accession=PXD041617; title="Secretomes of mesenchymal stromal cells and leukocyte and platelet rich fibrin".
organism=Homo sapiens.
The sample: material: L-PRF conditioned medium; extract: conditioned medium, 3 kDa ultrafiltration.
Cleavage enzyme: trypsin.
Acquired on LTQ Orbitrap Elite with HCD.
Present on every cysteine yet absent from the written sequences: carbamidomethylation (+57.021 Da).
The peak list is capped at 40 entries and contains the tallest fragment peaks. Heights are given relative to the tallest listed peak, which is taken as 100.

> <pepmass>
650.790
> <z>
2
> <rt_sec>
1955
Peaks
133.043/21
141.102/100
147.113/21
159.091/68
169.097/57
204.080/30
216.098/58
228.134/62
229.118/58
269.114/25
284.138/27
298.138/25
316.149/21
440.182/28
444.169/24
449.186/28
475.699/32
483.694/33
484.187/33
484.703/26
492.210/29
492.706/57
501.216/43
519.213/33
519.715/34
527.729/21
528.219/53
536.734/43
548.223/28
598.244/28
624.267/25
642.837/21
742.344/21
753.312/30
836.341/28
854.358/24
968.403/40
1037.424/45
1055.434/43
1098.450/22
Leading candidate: APWCHTTNSQV
Est. probability: 0.99
Formula: C55H81N17O18S | Intensity explained: 61% | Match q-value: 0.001 | Species: Homo sapiens | Observed mass: 1299.565 Da | Termini: one end was not made by the enzyme | Order not shown by the fragments: A1-P2, W3-T6, Q10-V11
Assigned peaks: 133.043 immonium C(cam), 141.102 a2, 159.091 immonium W, 169.097 b2, 216.098 internal-TN, 228.134 y2-H2O, 229.118 y2-NH3, 284.138 internal-PW, 316.149 y3-NH3, 444.169 internal-PWC, 475.699 b8-H2O(2+), 484.703 b8(2+), 519.213 b9-H2O(2+), 519.715 b9-H2O(2+) 13C, 528.219 b9(2+), 753.312 b6, 836.341 b7-H2O, 854.358 b7, 968.403 b8, 1037.424 b9-H2O, 1055.434 b9